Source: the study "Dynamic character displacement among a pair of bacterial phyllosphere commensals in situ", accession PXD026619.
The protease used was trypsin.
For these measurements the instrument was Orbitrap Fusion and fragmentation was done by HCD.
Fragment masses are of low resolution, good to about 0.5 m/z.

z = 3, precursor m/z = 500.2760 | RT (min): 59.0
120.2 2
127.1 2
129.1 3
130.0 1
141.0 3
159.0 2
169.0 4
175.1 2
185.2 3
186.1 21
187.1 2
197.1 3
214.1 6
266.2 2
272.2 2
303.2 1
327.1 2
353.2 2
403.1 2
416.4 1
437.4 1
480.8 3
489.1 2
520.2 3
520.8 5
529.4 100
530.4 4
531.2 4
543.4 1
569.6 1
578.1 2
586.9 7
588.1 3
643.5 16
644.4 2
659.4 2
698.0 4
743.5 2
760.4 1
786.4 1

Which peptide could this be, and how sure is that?
NVIDPSINFARPR - confident

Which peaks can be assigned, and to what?
480.8: y8++, 529.4: y9++ +P, 586.9: y10++ +D, 643.5: y11++ +I, 214.1: b2+ +NV, 197.1: b2-NH3+, 186.1: a2+

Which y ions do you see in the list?
y8, y9, y10 and y11.

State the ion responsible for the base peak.
The peak at m/z 529.4 comes from y9++, that is, the last 9 residues (PSINFARPR), charge 2+.

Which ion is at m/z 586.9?
The peak at m/z 586.9 belongs to y10++, i.e. the last 10 residues (DPSINFARPR), charge 2+.

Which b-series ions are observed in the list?
b2.